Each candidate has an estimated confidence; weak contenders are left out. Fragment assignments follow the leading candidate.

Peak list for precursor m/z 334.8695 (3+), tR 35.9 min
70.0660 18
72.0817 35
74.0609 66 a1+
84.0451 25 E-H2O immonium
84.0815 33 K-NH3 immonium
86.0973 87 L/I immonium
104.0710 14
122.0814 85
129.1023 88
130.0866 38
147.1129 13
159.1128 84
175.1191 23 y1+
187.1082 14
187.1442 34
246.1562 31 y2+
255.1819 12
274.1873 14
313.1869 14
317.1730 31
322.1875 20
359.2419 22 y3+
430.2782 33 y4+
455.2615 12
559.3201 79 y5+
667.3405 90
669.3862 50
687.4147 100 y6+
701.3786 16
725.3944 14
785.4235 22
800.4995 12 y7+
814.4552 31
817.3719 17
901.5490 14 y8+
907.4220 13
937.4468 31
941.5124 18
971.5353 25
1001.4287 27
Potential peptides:
  TTIKEALAR	very strong, 99%
Chemical formula: C43H79N13O14 | Calculated mass: 1001.5869 Da | Precursor mass error: -0.3 ppm | Explained intensity: 37% | Backbone bonds with an ion: 8 of 8 | Protein match: Dynein axonemal light chain 1 (DNAL1, Q4LDG9) | Measured neutral mass: 1001.587 Da | Order taken from the database: none

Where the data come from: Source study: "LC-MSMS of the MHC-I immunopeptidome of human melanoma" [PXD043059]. Species: Homo sapiens. Experimental condition: extract: MHC class I immunoprecipitated peptides. Protease digestion: not performed. Acquired on orbitrap.